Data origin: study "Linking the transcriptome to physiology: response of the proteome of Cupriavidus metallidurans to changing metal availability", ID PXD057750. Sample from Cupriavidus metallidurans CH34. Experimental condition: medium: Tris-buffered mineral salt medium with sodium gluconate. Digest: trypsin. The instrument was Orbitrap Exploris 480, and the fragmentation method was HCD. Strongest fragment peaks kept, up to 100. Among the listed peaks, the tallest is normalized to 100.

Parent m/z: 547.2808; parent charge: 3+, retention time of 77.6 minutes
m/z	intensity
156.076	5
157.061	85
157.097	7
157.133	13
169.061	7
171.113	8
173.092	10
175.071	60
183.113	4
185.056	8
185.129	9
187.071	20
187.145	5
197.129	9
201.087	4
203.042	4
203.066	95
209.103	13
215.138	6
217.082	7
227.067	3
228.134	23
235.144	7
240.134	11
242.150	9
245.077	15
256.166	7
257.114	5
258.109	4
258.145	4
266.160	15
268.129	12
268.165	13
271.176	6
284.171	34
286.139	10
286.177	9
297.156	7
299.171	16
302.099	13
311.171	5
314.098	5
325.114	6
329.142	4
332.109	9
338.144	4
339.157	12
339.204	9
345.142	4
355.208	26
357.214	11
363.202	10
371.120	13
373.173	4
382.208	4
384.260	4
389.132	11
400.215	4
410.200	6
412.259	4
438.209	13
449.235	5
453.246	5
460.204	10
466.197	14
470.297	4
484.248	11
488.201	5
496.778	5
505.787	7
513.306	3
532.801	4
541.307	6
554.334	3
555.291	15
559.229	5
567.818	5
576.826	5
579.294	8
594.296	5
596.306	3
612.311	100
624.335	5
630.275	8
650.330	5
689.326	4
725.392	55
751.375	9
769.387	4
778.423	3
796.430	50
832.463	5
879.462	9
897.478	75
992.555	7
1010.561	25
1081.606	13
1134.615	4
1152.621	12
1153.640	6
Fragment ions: 157.097 [int(GV)]; 157.133 [int(AL-CO)]; 169.061 [int(EG-H2O)]; 171.113 [int(VA)]; 173.092 [int(TA)]; 175.071 [a2]; 185.056 [b2-H2O]; 185.129 [int(AL)]; 187.071 [int(EG)]; 187.145 [int(LT-CO)]; 197.129 [int(LT-H2O)]; 201.087 [int(AE)]; 203.066 [b2]; 209.103 [int(AH)]; 215.138 [int(LT)]; 217.082 [int(DE-CO)]; 227.067 [int(DE-H2O)]; 228.134 [int(GVA)]; 242.150 [int(VAA)]; 245.077 [int(DE)]; 256.166 [int(AAL)]; 258.109 [int(GAE)]; 266.160 [y2-H2O]; 268.129 [int(EGV-H2O)]; 268.165 [int(ALT-H2O)]; 284.171 [y2]; 286.139 [int(EGV)]; 286.177 [int(ALT)]; 299.171 [int(GVAA)]; 302.099 [int(DEG)]; 314.098 [b3-H2O]; 332.109 [b3]; 338.144 [int(EAH)]; 355.208 [y3]; 357.214 [int(AALT)]; 363.202 [y7^2]; 371.120 [b4-H2O]; 389.132 [b4]; 449.235 [y9^2]; 460.204 [a5]; 484.248 [y4]; 488.201 [b5]; 496.778 [y10-H2O^2]; 505.787 [y10^2]; 532.801 [y11-NH3^2]; 541.307 [y11^2]; 555.291 [y5]; 559.229 [b6]; 567.818 [y12-H2O^2]; 576.826 [y12^2]; 594.296 [y6-H2O]; 612.311 [y6]; 630.275 [b7]; 725.392 [y7]; 778.423 [y8-H2O]; 796.430 [y8]; 879.462 [y9-H2O]; 897.478 [y9]; 992.555 [y10-H2O]; 1010.561 [y10]; 1081.606 [y11]; 1134.615 [y12-H2O]; 1152.621 [y12]
Best hit: SDEGVAALTALGAEAHK (confidence 0.99)
Elemental formula: C69H114N20O26
Theoretical neutral mass: 1638.8213 Da
Mass error: -0.5 ppm
Share of listed intensity explained: 77%
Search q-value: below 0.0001
Protein match: Short-chain dehydrogenase/reductase SDR (Rmet_0107, Q1LS83)
Taxon: Cupriavidus metallidurans
Measured neutral mass: 1638.821 Da